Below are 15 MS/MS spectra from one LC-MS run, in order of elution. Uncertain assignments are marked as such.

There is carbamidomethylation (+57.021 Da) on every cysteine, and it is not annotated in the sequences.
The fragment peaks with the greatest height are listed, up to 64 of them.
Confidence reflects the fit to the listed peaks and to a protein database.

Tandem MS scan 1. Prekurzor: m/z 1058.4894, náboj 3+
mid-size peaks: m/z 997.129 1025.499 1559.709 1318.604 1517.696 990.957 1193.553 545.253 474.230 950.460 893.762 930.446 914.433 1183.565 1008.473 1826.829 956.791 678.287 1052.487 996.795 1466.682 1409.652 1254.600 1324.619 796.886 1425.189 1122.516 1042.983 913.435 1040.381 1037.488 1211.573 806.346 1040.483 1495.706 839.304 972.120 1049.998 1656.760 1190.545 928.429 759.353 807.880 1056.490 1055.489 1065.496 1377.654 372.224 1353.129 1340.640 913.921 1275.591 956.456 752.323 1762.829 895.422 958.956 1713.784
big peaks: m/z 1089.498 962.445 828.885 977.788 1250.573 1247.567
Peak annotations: y10 1089.498 | y20++ 962.445 | y17++ 828.885 | b16 1250.573 | y12 1247.567 | y33+++ 13C 997.129 | y10-CH4SO 1025.499 | y16 1559.709 | y13 1318.604 | b19 1517.696 | y21++ 990.957 | b15 1193.553 | y10++ 545.253 | y4 474.230 | y20-CH4SO++ 930.446 | y12-CH4SO 1183.565 | y19 1826.829 | y6 678.287 | parent-H2O+++ 1052.487 | y33+++ 996.795 | y31++ 1409.652 | y13-CH4SO 1254.600 | y29++ 1324.619 | y17-CH4SO++ 796.886 | b14 1122.516 | b26++ 1042.983 | y27++ 1211.573 | y7 806.346 | y16-CH4SO 1495.706 | y17 1656.760 | y11 1190.545 | b23++ 928.429 | b19++ 759.353 | b20++ 807.880 | y31-CH4SO++ 1377.654 | y30++ 1353.129 | y19++ 913.921 | b9 752.323 | y19-CH4SO 1762.829 | y21-CH4SO++ 958.956 | y18 1713.784
Possible identities:
- GGAGP[Oxidation]P[Oxidation]GPEGGKGAAGPP[Oxidation]GPP[Oxidation]GAAGTP[Oxidation]GLQGM[Oxidation]P[Oxidation]GER	favoured, 70%
- other	outside chance, 30%
Observed mass: 3172.446 Da

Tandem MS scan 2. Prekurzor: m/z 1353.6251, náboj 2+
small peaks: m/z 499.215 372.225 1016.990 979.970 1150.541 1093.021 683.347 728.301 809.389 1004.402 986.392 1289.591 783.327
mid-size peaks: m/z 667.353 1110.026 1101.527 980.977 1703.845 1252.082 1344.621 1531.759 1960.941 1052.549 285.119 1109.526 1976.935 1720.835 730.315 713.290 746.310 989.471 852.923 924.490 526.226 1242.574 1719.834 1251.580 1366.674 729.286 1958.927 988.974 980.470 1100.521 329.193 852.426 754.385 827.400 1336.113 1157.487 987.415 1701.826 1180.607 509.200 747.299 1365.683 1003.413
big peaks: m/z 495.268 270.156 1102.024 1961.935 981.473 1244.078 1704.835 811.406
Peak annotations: y9 811.406 | y7 667.353 | y25++ 13C 1110.026 | y28++ 13C 1252.082 | parent-H2O++ 1344.621 | y17-H2O 1531.759 | y12 1052.549 | int(P[Oxidation]GN) 285.119 | y25++ 1109.526 | y22 1976.935 | y19 13C 1720.835 | b8 730.315 | b8-NH3 713.290 | y22++ 13C 989.471 | y10 924.490 | int(P[Oxidation]GNP[Oxidation]GA) 526.226 | y28-H2O++ 1242.574 | y19 1719.834 | y28++ 1251.580 | y22-H2O 1958.927 | y22++ 988.974 | y22-NH3++ 980.470 | y25-H2O++ 1100.521 | y3 329.193 | y8 754.385 | b13 1157.487 | b11 987.415 | y19-H2O 1701.826 | y13 1180.607 | y15 1365.683 | int(P[Oxidation]GAP[Oxidation]GS) 499.215 | y22-H2O++ 979.970 | y15++ 683.347
Possible identities:
- GFP[Oxidation]GNP[Oxidation]GAP[Oxidation]GSP[Oxidation]GP[Oxidation]AGQQGAIGSP[Oxidation]GPAGPR	outside chance, 35%
- other	favoured, 65%
Observed mass: 2705.236 Da

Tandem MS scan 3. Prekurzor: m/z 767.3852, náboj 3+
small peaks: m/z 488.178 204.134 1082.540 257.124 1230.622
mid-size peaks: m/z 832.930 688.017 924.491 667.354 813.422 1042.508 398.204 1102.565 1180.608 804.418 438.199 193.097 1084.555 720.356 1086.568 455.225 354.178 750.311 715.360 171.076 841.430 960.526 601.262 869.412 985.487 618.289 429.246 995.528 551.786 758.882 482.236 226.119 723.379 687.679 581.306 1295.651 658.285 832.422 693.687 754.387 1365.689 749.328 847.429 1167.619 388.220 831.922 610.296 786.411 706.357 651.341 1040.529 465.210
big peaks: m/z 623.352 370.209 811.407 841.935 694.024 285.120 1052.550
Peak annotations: y20++ 841.935 | y24+++ 694.024 | int(P[Oxidation]GN) 285.120 | y19++ 813.422 | int(P[Oxidation]GNI) 398.204 | y12 1102.565 | a2 193.097 | int(P[Oxidation]GNIG) 455.225 | y17++ 715.360 | b6-NH3 601.262 | b6 618.289 | y5 429.246 | y12++ 551.786 | int(GPA) 226.119 | b7-NH3 658.285 | y24++ 1040.529 | b5-NH3 488.178 | y2 204.134 | int(GAAG) 257.124 | y14 1230.622
Possible identities:
- GYP[Oxidation]GNIGPVGAAGAP[Oxidation]GPHGP[Oxidation]VGPAGK	outside chance, 15%
- GYP[Oxidation]GNIGPVGAAGAP[Oxidation]GP[Oxidation]HGPVGPAGK	outside chance, 15%
- GYP[Oxidation]GNIGPVGAAGAP[Oxidation]GPHGPVGP[Oxidation]AGK	outside chance, 10%
- other	uncertain, 60%
Observed mass: 2299.134 Da

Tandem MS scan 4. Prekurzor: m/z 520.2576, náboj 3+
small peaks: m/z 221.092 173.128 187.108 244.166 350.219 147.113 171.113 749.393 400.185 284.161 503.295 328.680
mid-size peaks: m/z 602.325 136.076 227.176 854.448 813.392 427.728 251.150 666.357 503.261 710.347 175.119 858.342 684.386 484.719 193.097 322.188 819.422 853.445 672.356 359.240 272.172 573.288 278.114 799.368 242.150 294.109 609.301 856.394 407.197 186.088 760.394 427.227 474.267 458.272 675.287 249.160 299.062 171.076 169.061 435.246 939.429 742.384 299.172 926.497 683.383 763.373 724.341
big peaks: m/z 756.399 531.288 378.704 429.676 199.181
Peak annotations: y5 531.288 | y6 602.325 | Y immonium 136.076 | b2 251.150 | y1 175.119 | y3 359.240 | b7 799.368 | b8 856.394 | y8 760.394 | y4 474.267 | b9-H2O 939.429 | y8-H2O 742.384 | b3 350.219
Possible identities:
- LHVGNYN[Deamidated]GTAGDALR	favoured, 80%
- LHVGN[Deamidated]YNGTAGDALR	outside chance, 15%
Observed mass: 1557.751 Da

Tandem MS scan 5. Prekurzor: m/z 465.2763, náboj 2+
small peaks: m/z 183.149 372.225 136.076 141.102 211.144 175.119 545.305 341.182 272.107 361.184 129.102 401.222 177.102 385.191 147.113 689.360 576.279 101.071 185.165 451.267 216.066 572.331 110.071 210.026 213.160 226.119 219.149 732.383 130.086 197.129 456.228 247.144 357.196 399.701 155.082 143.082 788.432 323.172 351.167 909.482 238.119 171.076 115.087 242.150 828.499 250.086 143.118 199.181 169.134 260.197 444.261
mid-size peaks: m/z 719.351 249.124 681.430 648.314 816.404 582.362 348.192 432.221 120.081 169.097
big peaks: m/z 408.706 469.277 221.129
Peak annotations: y4 469.277 | a2 221.129 | b2 249.124 | y6 681.430 | y5 582.362 | b3 348.192 | F immonium 120.081 | int(LP-CO) 183.149 | y3 372.225 | int(LP) 211.144 | y1-H2O 129.102 | y1 147.113 | Q immonium 101.071 | int(VL-CO) 185.165 | y4-H2O 451.267 | int(VL) 213.160 | int(PQ) 226.119 | int(FV-CO) 219.149 | y1-NH3 130.086 | int(FV) 247.144 | int(PPQ) 323.172 | y7 828.499
Possible identities:
- TFVLPPQK	secure, 99%
Explained intensity: 49% | Observed mass: 928.538 Da | Residues whose order the peaks leave open: P6-Q7

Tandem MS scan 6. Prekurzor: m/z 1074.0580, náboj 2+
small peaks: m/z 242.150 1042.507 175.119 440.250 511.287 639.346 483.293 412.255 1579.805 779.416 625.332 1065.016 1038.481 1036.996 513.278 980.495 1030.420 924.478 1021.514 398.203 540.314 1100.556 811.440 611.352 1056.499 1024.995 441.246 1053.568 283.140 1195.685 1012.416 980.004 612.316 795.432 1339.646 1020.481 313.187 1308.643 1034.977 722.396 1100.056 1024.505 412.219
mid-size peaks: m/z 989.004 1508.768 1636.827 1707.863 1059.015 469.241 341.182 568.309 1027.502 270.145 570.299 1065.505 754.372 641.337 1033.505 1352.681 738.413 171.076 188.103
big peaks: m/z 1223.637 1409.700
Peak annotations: no ion series assigned
Possible identities: unassigned
Observed mass: 2146.101 Da

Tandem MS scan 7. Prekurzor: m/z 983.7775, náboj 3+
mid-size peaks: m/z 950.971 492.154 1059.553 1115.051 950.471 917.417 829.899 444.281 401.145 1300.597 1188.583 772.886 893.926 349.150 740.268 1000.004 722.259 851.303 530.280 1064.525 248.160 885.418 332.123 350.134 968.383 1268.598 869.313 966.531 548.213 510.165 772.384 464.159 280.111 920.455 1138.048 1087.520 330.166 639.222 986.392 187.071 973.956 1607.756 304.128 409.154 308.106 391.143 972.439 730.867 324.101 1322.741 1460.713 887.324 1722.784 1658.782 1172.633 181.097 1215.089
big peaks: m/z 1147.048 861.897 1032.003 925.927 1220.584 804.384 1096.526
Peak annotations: y20++ 1147.048 | y15++ 861.897 | y18++ 1032.003 | y16++ 925.927 | y21++ 1220.584 | y14++ 804.384 | y19++ 1096.526 | b4-H2O 492.154 | y10 1059.553 | y20-CH4SO++ 1115.051 | y16-NH3++ 917.417 | y15-CH4SO++ 829.899 | y4 444.281 | y22++ 1300.597 | y21-CH4SO++ 1188.583 | y14-CH4SO++ 13C 772.886 | y16-CH4SO++ 893.926 | b6-H2O 740.268 | y18-CH4SO++ 1000.004 | y10++ 530.280 | y19-CH4SO++ 1064.525 | y2 248.160 | b3-H2O 332.123 | b3 350.134 | b8-H2O 968.383 | y22-CH4SO++ 1268.598 | b7-H2O 869.313 | b4 510.165 | y14-CH4SO++ 772.384 | int(CF-CO) 280.111 | y20-H2O++ 1138.048 | y19-H2O++ 1087.520 | int(TEV) 330.166 | b5-H2O 639.222 | b8 986.392 | b2 187.071 | y17-NH3++ 973.956 | y14 1607.756 | int(CFT) 409.154 | int(CF) 308.106 | int(CFT-H2O) 391.143 | y13++ 730.867 | int(YC) 324.101 | y13 1460.713 | b7 887.324 | y15 1722.784 | y15-CH4SO 1658.782 | y11 1172.633
Possible identities:
- EGYCFTEVLQN[Deamidated]M[Oxidation]CQIGSSNRNPVTK	secure, 99%
Explained intensity: 80% | Observed mass: 2948.311 Da | Residues whose order the peaks leave open: E1-G2, C13-Q14, G16-N21, P22-V23, T24-K25

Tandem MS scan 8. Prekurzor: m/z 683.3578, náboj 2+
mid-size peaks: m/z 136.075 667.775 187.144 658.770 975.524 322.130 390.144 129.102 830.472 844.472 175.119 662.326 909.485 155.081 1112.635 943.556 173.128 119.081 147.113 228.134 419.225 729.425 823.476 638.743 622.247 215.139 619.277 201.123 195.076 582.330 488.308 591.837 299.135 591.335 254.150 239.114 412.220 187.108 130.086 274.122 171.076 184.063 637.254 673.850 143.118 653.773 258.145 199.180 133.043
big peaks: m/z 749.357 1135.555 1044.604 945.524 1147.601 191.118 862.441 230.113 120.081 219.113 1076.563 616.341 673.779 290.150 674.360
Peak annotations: y8 945.524 | y10 1147.601 | a2 191.118 | F immonium 120.081 | b2 219.113 | y9 1076.563 | b3 290.150 | y1-H2O 129.102 | y7 844.472 | y1 147.113 | y4 488.308 | y1-NH3 130.086 | y2-H2O 258.145
Possible identities:
- AFAMTN[Deamidated]QILVEK	uncertain, 60%
- AFAMTNQ[Deamidated]ILVEK	outside chance, 35%
Observed mass: 1364.701 Da

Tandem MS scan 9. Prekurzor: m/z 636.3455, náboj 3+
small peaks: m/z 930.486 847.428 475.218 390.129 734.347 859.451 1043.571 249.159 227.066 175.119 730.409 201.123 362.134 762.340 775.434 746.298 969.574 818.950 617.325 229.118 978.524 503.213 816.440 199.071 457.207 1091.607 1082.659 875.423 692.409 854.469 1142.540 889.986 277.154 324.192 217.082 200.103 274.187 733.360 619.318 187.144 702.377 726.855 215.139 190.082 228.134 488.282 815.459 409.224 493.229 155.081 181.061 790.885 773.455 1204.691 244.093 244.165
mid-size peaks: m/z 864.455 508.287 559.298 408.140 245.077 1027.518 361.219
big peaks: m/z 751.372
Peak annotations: y13++ 775.434 | y14++ 818.950 | y8 978.524 | y9 1091.607 | y15++ 854.469 | y16++ 889.986 | b3 200.103 | y6 702.377 | y7 815.459 | y10 1204.691 | y2 244.165
Possible identities:
- GAAASPTFLLYLSQ[Deamidated]NKPK	uncertain, 45%
- GAAASPTFLLYLSQN[Deamidated]KPK	uncertain, 45%
Observed mass: 1906.015 Da

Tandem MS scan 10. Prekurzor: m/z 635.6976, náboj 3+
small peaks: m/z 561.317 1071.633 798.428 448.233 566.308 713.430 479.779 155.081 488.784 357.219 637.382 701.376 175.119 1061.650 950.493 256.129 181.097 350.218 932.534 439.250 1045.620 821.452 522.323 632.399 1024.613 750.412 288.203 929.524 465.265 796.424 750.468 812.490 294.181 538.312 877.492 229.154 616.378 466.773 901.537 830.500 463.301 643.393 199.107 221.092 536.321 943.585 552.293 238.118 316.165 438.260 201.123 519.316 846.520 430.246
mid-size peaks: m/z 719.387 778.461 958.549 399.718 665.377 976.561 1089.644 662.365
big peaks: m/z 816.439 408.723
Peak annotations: y7 816.439 | y7++ 408.723 | y6 719.387 | b6 778.461 | b8-H2O 958.549 | y7-H2O++ 399.718 | b5 665.377 | b8 976.561 | b9 1089.644 | y5 662.365 | y4 561.317 | b9-H2O 1071.633 | y7-H2O 798.428 | y3 448.233 | b4 566.308 | b8-H2O++ 479.779 | int(PG) 155.081 | b8++ 488.784 | a5 637.382 | y6-H2O 701.376 | y1 175.119 | a9 1061.650 | int(PGT) 256.129 | int(PT-H2O) 181.097 | int(LHV) 350.218 | y2 288.203 | y8 929.524 | y8++ 465.265 | a6 750.468 | a4 538.312 | int(LHVL) 463.301 | int(PT) 199.107 | b9-H2O++ 536.321 | int(W[Oxidation]LHV) 552.293 | int(PGT-H2O) 238.118 | b2 316.165 | b7++ 438.260
Possible identities:
- LW[Oxidation]LHVLPTLPGTLCLR	favoured, 75%
- other	outside chance, 25%
Observed mass: 1904.071 Da

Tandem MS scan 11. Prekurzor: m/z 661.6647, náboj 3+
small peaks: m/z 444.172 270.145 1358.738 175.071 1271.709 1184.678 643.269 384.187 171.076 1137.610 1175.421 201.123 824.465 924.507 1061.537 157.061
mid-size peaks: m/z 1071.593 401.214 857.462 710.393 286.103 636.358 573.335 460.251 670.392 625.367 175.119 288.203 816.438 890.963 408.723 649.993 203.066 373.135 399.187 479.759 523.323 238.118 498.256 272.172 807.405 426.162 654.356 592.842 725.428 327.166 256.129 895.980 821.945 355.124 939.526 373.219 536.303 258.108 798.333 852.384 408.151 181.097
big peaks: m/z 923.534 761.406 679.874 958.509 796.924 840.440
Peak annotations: y13++ 761.406 | y12++ 679.874 | y8 958.509 | y14++ 796.924 | y15++ 840.440 | y9 1071.593 | y7 857.462 | y6 710.393 | b3-H2O 286.103 | y11++ 636.358 | y5 573.335 | y4 460.251 | y1 175.119 | y16++ 890.963 | b2 203.066 | b4-H2O 373.135 | y8++ 479.759 | y2 272.172 | y10++ 592.842 | y3 373.219 | y9++ 536.303 | b5-H2O 444.172 | y12 1358.738 | a2 175.071 | y11 1271.709 | y10 1184.678 | int(SL) 201.123
Possible identities:
- DSTSAYSSLLTFHLSTPR	secure, 99%
Explained intensity: 57% | Observed mass: 1981.972 Da | Residues whose order the peaks leave open: D1-S2

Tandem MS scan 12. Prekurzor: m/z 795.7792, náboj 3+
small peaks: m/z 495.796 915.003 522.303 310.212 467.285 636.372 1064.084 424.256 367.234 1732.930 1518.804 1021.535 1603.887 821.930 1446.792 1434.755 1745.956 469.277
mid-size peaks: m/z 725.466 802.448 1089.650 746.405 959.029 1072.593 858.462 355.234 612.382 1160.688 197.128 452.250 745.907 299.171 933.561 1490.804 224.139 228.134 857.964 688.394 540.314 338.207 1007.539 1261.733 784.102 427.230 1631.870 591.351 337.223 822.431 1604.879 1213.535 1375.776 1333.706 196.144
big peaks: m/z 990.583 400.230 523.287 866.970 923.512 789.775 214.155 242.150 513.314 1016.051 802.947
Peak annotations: y10 990.583 | y4 400.230 | b5-NH3 523.287 | y17++ 866.970 | y18++ 923.512 | parent-H2O+++ 789.775 | a2 214.155 | b2 242.150 | y5 513.314 | y20++ 1016.051 | y16++ 13C 802.947 | y7 725.466 | y16++ 802.448 | y11 1089.650 | y15++ 13C 746.405 | y19++ 959.029 | y21++ 1072.593 | y17-NH3++ 858.462 | b3 355.234 | y6 612.382 | y12 1160.688 | b4-NH3 452.250 | y15++ 745.907 | int(INA) 299.171 | y9 933.561 | y15 1490.804 | b2-H2O 224.139 | int(IN) 228.134 | y17-H2O++ 857.964 | y14++ 688.394 | b5 540.314 | b3-NH3 338.207 | y20-NH3++ 1007.539 | y13 1261.733 | b3-H2O 337.223 | b16-H2O++ 13C 822.431 | y16 13C 1604.879 | y14 1375.776 | y10++ 495.796 | y18-NH3++ 915.003 | b5-H2O 522.303 | int(VLP) 310.212 | y9++ 467.285 | b6-NH3 636.372 | y21-NH3++ 1064.084 | y17 1732.930 | y16 1603.887 | b16-H2O++ 821.930 | b14-H2O 1434.755 | b4 469.277
Possible identities:
- QLINALQ[Deamidated]IN[Deamidated]NTAVGHALVLPAGR	probable, 95%
Explained intensity: 91% | Observed mass: 2384.316 Da | Residues whose order the peaks leave open: Q1-L2, H15-A16, P20-R23

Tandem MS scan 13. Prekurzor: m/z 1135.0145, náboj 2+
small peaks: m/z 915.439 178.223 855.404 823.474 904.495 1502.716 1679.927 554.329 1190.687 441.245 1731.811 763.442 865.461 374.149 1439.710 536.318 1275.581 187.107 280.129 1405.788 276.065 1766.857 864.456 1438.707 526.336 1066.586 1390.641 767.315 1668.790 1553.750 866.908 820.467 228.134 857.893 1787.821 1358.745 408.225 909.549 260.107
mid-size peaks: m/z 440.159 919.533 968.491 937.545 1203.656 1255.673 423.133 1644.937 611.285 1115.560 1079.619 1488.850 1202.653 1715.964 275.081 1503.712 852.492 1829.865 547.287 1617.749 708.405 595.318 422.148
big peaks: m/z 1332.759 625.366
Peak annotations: y3 440.159 | b8 968.491 | y3-NH3 423.133 | b5 611.285 | b9 1115.560 | b12 13C 1503.712 | b15 1829.865 | b5-CH4SO 547.287 | y3-H2O 422.148 | b15++ 915.439 | b7 855.404 | b8-CH4SO 904.495 | b12 1502.716 | b10 1275.581 | y2 280.129 | y6 767.315
Possible identities:
- KFSTM[Oxidation]PFLFCNINNVCNF	probable, 90%
Explained intensity: 25% | Observed mass: 2268.014 Da | Residues whose order the peaks leave open: K1-M5, P6-F7, N11-I12, N13-V15, N17-F18

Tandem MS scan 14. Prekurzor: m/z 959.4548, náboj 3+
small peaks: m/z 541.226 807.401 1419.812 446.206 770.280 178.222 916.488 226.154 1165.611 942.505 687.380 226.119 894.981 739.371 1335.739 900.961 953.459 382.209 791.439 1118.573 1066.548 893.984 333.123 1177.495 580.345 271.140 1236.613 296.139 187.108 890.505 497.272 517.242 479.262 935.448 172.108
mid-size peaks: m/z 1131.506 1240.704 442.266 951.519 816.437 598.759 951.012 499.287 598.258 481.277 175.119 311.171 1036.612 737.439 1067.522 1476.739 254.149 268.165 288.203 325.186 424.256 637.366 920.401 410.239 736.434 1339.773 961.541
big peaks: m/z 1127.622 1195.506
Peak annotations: y11 1195.506 | y11++ 13C 598.759 | y11++ 598.258 | y1 175.119 | y6 770.280 | b10 1165.611 | b8 953.459 | b9 1066.548 | y11-H2O 1177.495 | b8-H2O 935.448
Possible identities:
- YAETLFDILVAGGM[Oxidation]LAPGGTLADDM[Dioxidation]MR	outside chance, 20%
- YAETLFDILVAGGM[Oxidation]LAPGGTLADDMM[Dioxidation]R	outside chance, 15%
- other	favoured, 65%
Observed mass: 2875.343 Da

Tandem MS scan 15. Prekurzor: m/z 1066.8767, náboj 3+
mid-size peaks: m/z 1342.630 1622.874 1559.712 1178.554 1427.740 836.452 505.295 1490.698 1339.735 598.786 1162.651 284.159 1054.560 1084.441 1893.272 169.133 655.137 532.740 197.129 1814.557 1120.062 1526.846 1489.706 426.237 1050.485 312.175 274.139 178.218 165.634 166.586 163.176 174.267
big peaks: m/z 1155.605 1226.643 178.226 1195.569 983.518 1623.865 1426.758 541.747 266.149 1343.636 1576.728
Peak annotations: y11 1155.605 | y12 1226.643 | b11 1195.569 | y9 983.518 | y16 13C 1623.865 | y14 1426.758 | b10++ 541.747 | int(SPV-H2O) 266.149 | b12 13C 1343.636 | b14 1576.728 | b12 1342.630 | y16 1622.874 | b14-NH3 1559.712 | b11-NH3 1178.554 | y8 836.452 | y5 505.295 | b13 13C 1490.698 | y13 1339.735 | y12-CH4SO 1162.651 | int(SPV) 284.159 | y10 1054.560 | int(PV-CO) 169.133 | b10-H2O++ 532.740 | int(PV) 197.129 | b13 1489.706
Possible identities:
- QLAHQSN[Deamidated]STNIFFSPVSIATAFAM[Oxidation]LSLGTK	outside chance, 30%
- QLAHQSNSTN[Deamidated]IFFSPVSIATAFAM[Oxidation]LSLGTK	outside chance, 30%
- QLAHQ[Deamidated]SNSTNIFFSPVSIATAFAM[Oxidation]LSLGTK	outside chance, 20%
- Q[Deamidated]LAHQSNSTNIFFSPVSIATAFAM[Oxidation]LSLGTK	outside chance, 5%
- other	outside chance, 15%
Observed mass: 3197.608 Da

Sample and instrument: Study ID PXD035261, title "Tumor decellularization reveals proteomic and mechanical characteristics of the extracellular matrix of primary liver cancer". The origin of the sample is Homo sapiens. Decellularized ECM scaffolds homogenized, reduced (DTT), alkylated (CAA), deglycosylated (PNGase F), trypsin digested in SDC, C18 stage-tip desalted; nanoLC-MS/MS on ReproSil C18, 90 min gradient, Orbitrap Fusion Lumos, positive mode, DDA with HCD. The sample was digested using trypsin. Fragmentation: HCD; instrument: Orbitrap Fusion Lumos.